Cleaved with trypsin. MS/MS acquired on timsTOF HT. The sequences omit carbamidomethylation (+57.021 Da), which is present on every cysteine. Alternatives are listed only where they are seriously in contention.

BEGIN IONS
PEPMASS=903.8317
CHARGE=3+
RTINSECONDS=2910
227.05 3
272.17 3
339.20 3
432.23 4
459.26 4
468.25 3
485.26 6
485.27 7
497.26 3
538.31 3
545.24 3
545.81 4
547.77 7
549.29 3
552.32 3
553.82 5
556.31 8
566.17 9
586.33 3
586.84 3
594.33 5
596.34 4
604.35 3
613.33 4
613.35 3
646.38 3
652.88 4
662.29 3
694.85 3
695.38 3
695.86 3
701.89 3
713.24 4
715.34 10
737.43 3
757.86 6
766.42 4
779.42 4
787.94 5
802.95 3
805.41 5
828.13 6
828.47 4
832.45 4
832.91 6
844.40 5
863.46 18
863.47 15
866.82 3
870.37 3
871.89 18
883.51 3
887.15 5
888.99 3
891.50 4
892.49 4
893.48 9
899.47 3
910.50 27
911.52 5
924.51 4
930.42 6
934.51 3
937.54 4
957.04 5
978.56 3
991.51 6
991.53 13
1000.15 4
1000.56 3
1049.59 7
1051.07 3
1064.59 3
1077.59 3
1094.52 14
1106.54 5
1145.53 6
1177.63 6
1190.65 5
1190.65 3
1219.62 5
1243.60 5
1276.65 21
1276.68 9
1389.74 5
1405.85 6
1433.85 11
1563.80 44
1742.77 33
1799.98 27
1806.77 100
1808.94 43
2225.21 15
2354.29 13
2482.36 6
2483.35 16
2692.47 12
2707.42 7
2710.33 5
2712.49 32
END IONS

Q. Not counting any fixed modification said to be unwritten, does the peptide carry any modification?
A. No, there is none to report.

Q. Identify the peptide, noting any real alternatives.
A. NLKEAGPSIPVTILGLDGAPTAGDKFK (confidence 0.99)

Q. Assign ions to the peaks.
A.
- b3-NH3, 339.20
- y8^2, 432.23
- b4-NH3, 468.25
- b4, 485.27
- b5-H2O, 538.31
- b11^2, 553.82
- b5, 556.31
- y5, 594.33
- b6, 613.33
- y14^2, 695.38
- b15-NH3^2, 737.43
- y7, 766.42
- b8-H2O, 779.42
- y25^3, 828.13
- y8, 863.47
- y18-H2O^2, 891.50
- b9-H2O, 892.49
- b9-NH3, 893.48
- b9, 910.50
- y9, 934.51
- y19^2, 957.04
- y10, 991.53
- y20^2, 1000.56
- b22-H2O^2, 1049.59
- y22^2, 1077.59
- y11, 1106.54
- y24^2, 1177.63
- b12-NH3, 1190.65
- y12, 1219.62
- y13, 1276.65
- y14, 1389.74
- a14, 1405.85
- b14, 1433.85
- y18, 1799.98
- y23, 2225.21
- y24, 2354.29
- y25, 2482.36
- y25 isotope, 2483.35